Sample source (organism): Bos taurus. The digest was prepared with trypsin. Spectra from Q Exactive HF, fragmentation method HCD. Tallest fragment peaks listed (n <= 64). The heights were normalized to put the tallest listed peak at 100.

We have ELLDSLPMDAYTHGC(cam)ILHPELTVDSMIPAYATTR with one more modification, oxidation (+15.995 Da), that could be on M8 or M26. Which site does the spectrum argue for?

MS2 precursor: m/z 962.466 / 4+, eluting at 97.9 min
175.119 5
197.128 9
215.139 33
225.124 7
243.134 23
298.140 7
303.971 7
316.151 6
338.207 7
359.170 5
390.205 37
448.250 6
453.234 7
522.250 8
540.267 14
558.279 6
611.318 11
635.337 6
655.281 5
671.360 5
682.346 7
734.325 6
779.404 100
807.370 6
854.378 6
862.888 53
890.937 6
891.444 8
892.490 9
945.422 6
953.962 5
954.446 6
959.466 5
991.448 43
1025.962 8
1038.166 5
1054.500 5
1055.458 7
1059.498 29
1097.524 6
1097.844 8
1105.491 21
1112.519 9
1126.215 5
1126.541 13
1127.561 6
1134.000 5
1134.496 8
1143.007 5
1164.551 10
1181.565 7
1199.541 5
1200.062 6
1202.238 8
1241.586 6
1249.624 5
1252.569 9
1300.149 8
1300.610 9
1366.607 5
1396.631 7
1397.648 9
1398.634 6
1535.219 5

M26 is the modified position, so the peptide reads ELLDSLPMDAYTHGC(cam)ILHPELTVDSM(ox)IPAYATTR. There is a fit between y10+ at 1126.541, y11+ at 1241.586 and y23++ at 1300.149 and M26, and none between y10+ at 1126.541, y11+ at 1241.586 and y23++ at 1300.149 and M8.

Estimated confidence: almost certain
Identified fragments: 175.119 y1+, 215.139 a2+, 225.124 b2-H2O+, 243.134 b2+, 298.140 int LDS-H2O, 316.151 int LDS, 338.207 b3-H2O+, 390.205 y7++, 448.250 y4+, 453.234 b4-H2O+, 540.267 b5-H2O+, 558.279 b5+, 611.318 y5+, 671.360 b6+, 682.346 y6+, 779.404 y7+, 890.937 y16++, 891.444 y16++ isotope, 892.490 y8+, 959.466 y17++, 1059.498 y28+++, 1126.215 y30+++, 1126.541 y10+, 1164.551 y31+++, 1202.238 y32+++, 1241.586 y11+, 1249.624 y22++, 1300.149 y23++